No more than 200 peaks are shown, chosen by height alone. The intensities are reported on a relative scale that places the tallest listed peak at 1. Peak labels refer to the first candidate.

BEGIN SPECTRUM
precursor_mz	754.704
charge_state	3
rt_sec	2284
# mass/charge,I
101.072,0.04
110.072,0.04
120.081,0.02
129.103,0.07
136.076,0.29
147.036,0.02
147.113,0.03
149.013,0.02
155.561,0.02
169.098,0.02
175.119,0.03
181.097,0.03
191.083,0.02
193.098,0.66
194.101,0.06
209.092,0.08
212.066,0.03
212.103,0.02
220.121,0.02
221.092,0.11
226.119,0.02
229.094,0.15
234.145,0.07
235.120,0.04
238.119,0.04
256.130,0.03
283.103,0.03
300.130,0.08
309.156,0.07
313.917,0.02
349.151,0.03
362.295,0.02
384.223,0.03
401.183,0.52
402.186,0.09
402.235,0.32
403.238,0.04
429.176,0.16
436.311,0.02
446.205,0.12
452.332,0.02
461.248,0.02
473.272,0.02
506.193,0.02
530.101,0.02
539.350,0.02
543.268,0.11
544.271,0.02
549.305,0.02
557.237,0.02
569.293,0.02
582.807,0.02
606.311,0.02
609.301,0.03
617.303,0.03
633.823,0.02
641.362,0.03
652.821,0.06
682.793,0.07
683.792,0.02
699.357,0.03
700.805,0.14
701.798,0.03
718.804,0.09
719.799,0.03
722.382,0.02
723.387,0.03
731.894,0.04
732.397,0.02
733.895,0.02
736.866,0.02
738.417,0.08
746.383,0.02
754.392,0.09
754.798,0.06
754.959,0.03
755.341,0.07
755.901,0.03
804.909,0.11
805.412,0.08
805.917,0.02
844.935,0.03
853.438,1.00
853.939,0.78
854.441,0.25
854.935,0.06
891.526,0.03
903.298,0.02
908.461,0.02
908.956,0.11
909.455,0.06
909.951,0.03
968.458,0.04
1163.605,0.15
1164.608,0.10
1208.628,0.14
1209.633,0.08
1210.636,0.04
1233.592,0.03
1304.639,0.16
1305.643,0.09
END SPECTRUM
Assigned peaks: immonium Q (101.07) | immonium H (110.07) | y1-H2O (129.10) | immonium Y (136.08) | y1 (147.11) | internal PA (169.10) | a2 (181.10) | b2-H2O (191.08) | internal GY-CO (193.10) | internal GY-CO M+1 (194.10) | b2 (209.09) | internal PN (212.10) | internal GY (221.09) | internal QP (226.12) | y2 (234.15) | internal PH (235.12) | a3 (238.12) | internal PAS (256.13) | internal PPN (309.16) | internal GYQ (349.15) | y4-H2O (384.22) | a4 (401.18) | a4 M+1 (402.19) | y4 (402.24) | y4 M+1 (403.24) | b4 (429.18) | internal PGYQ (446.21) | y5 (473.27) | internal PPNPH (543.27) | internal PPNPH M+1 (544.27) | b5 (557.24) | y7 (641.36) | y15++ (699.36) | y8 (738.42) | y17++ (804.91) | y17++ M+1 (805.41) | y17++ M+2 (805.92) | y18++ (853.44) | y18++ M+1 (853.94) | y18++ M+2 (854.44) | y18++ M+3 (854.94) | y19-H2O++ (908.46) | y19-NH3++ (908.96) | y19-NH3++ M+1 (909.46) | y19-NH3++ M+2 (909.95) | y13 (1163.61) | y13 M+1 (1164.61)
Assignment: [-17.0265]-QPGYQPPNPHPGPSSPPAAPASK
P(correct): 0.99
Molecular formula: C102H148N28O31 | Calculated monoisotopic mass: 2261.0865 Da | Explained intensity: 73% | Bonds covered: 12 of 22 | Source protein: Ribonuclease P protein subunit p25 (RPP25, Q9BUL9) | Organism: Homo sapiens | Residues the ladder does not order: Q1-P2, G3-Y4, P7-N8, P9-H10, P11-S15, P17-A18, P20-A21

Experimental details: Material from Homo sapiens was analysed. Enzymatic digestion was performed using trypsin. Fragmentation was carried out by HCD.